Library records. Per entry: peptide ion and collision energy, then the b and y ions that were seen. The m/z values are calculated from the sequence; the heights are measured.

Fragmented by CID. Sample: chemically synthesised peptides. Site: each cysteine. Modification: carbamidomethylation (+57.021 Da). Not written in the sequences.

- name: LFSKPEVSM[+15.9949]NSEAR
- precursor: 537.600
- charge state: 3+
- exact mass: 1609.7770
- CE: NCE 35
231.619/2 y4 2+, 246.156/3 y2, 261.160/11 b2, 362.158/3 y6 2+, 375.199/3 y3
405.674/5 y7 2+, 444.745/2 b8 2+, 455.208/2 y8 2+, 462.231/4 y4, 518.263/2 b9 2+
519.730/5 y9 2+, 568.256/5 y10 2+, 575.284/2 b10 2+, 576.274/8 y5, 618.800/2 b11 2+
632.304/2 y11 2+, 675.820/100 y12 2+, 683.321/2 b12 2+, 702.382/1 b6, 723.309/2 y6
749.354/16 y13 2+, 801.451/5 b7, 810.341/2 y7, 888.483/1 b8

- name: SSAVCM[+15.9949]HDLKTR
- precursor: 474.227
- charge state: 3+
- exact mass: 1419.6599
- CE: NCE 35
175.071/7 b2, 246.108/7 b3, 259.176/11 y4 2+, 276.167/3 y2, 316.690/5 y5 2+
345.177/3 b4, 385.219/3 y6 2+, 395.155/4 b7 2+, 404.262/4 y3, 452.668/24 b8 2+
458.737/9 y7 2+, 517.346/4 y4, 538.752/37 y8 2+, 588.287/56 y9 2+, 623.805/100 y10 2+
632.373/1 y5, 667.321/11 y11 2+, 904.329/3 b8

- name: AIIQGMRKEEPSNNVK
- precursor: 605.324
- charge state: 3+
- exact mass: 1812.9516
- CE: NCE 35
185.128/4 b2, 298.213/3 b3, 329.680/4 y6 2+, 426.271/1 b4, 449.768/1 b8 2+
474.267/2 y4, 483.293/2 b5, 514.289/10 b9 2+, 522.770/3 y9 2+, 561.299/6 y5
578.811/12 b10 2+, 614.333/1 b6, 627.337/1 b11 2+, 658.352/22 y6, 666.340/5 y11 2+
670.853/1 b12 2+, 694.851/60 y12 2+, 727.875/3 b13 2+, 758.880/60 y13 2+, 770.434/5 b7
784.896/13 b14 2+, 787.394/22 y7, 815.422/100 y14 2+, 834.430/11 b15 2+, 871.965/2 y15 2+
898.529/3 b8, 916.437/3 y8, 1156.614/1 b10

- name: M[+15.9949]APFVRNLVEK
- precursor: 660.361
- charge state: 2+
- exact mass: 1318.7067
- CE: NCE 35
219.080/4 b2, 276.155/17 y2, 375.224/8 y3, 473.252/8 b8 2+, 551.324/100 y9 2+
587.308/8 b10 2+, 602.351/8 y5, 758.452/8 y6, 857.520/4 y7, 945.497/21 b8
1044.566/67 b9, 1101.641/33 y9, 1173.609/29 b10

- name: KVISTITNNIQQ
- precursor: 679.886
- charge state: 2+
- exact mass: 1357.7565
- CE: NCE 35
228.171/2 b2, 275.135/23 y2, 341.255/19 b3, 388.219/6 y3, 428.287/7 b4
429.258/2 b8 2+, 486.280/5 b9 2+, 502.262/11 y4, 529.334/16 b5, 542.822/11 b10 2+
606.851/27 b11 2+, 616.305/14 y5, 642.419/95 b6, 717.353/69 y6, 743.466/21 b7
830.437/13 y7, 857.509/20 b8, 931.484/9 y8, 971.552/20 b9, 1018.516/39 y9
1084.636/100 b10, 1131.600/11 y10, 1212.695/80 b11

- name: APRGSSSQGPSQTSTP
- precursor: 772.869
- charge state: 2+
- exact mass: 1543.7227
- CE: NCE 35
217.118/6 y2, 304.150/12 y3, 325.198/4 b3, 382.220/8 b4, 463.228/3 b10 2+
469.252/8 b5, 556.284/6 b6, 620.289/2 y6, 643.316/57 b7, 664.813/26 b14 2+
688.824/8 y14 2+, 717.341/25 y7, 737.350/7 y15 2+, 828.396/25 b9, 989.453/4 y10
1012.481/10 b11, 1140.539/31 b12, 1163.517/3 y12, 1241.587/40 b13, 1328.619/100 b14
1429.667/2 b15

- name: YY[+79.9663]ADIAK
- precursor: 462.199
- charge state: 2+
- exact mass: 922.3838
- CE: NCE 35
147.113/9 y1, 218.150/15 y2, 259.153/2 y5 2+, 331.234/17 y3, 380.667/2 y6 2+
407.100/49 b2, 446.261/25 y4, 478.137/11 b3, 517.298/100 y5, 593.164/15 b4
706.248/17 b5, 760.328/5 y6, 777.286/21 b6

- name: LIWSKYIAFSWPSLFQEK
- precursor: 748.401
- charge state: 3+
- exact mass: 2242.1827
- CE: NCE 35
227.175/1 b2, 276.155/2 y2, 404.214/2 y3, 424.729/33 y7 2+, 500.287/2 b4
517.769/7 y8 2+, 551.282/8 y4, 561.821/5 b9 2+, 605.337/6 b10 2+, 628.382/3 b5
634.819/7 y10 2+, 664.366/4 y5, 670.338/3 y11 2+, 698.377/16 b11 2+, 726.880/3 y12 2+
790.419/1 b13 2+, 791.445/2 b6, 846.961/2 b14 2+, 848.451/100 y7, 872.459/2 y14 2+
904.529/6 b7, 915.975/2 y15 2+, 920.495/3 b15 2+, 975.566/6 b8, 984.525/3 b16 2+
1009.015/28 y16 2+, 1034.531/6 y8, 1049.046/2 b17 2+, 1121.563/3 y9, 1122.635/10 b9
1209.667/8 b10, 1268.631/1 y10, 1395.746/6 b11

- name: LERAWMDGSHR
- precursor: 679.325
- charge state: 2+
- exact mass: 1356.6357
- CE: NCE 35
399.210/5 y3, 456.231/82 y4, 470.272/2 b4, 558.262/36 y9 2+, 571.258/6 y5
592.269/5 b10 2+, 622.783/7 y10 2+, 656.352/6 b5, 702.299/4 y6, 787.392/3 b6
888.378/5 y7, 902.419/100 b7, 959.440/10 b8, 1046.472/4 b9, 1115.516/2 y9
1183.531/17 b10

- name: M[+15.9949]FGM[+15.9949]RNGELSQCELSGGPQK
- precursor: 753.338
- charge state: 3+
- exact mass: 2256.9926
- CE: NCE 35
243.637/3 y5 2+, 275.171/16 y2, 295.111/5 b2, 328.138/5 b5 2+, 343.695/11 y7 2+
352.133/3 b3, 372.224/14 y3, 385.160/5 b6 2+, 408.217/3 y8 2+, 413.670/3 b7 2+
429.246/19 y4, 478.192/14 b8 2+, 486.267/38 y5, 488.232/8 y9 2+, 499.168/5 b4
534.734/35 b9 2+, 552.261/14 y10 2+, 573.299/84 y6, 578.250/32 b10 2+, 595.777/22 y11 2+
642.279/41 b11 2+, 652.319/30 y12 2+, 655.269/16 b5, 686.383/49 y7, 716.840/49 y13 2+
722.294/100 b12 2+, 745.351/57 y14 2+, 769.312/8 b6, 786.816/38 b13 2+, 802.373/3 y15 2+
815.426/30 y8, 826.333/14 b7, 843.358/59 b14 2+, 880.423/5 y16 2+, 886.874/32 b15 2+
915.384/27 b16 2+, 943.895/11 b17 2+, 953.941/11 y17 2+, 955.376/19 b8, 975.456/49 y9
982.452/11 y18 2+, 992.422/8 b18 2+, 1055.986/8 y19 2+, 1056.451/57 b19 2+, 1068.460/22 b9
1103.515/27 y10, 1155.492/19 b10, 1190.547/16 y11, 1303.631/5 y12

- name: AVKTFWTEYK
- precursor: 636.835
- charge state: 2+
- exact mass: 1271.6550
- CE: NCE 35
299.208/4 b3, 310.176/24 y2, 400.255/9 b4, 439.219/2 y3, 540.266/10 y4
547.324/5 b5, 551.782/100 y8 2+, 563.782/2 b9 2+, 601.316/6 y9 2+, 726.346/17 y5
733.403/5 b6, 834.451/2 b7, 873.414/37 y6, 963.493/16 b8, 974.462/72 y7
1102.557/16 y8, 1126.557/4 b9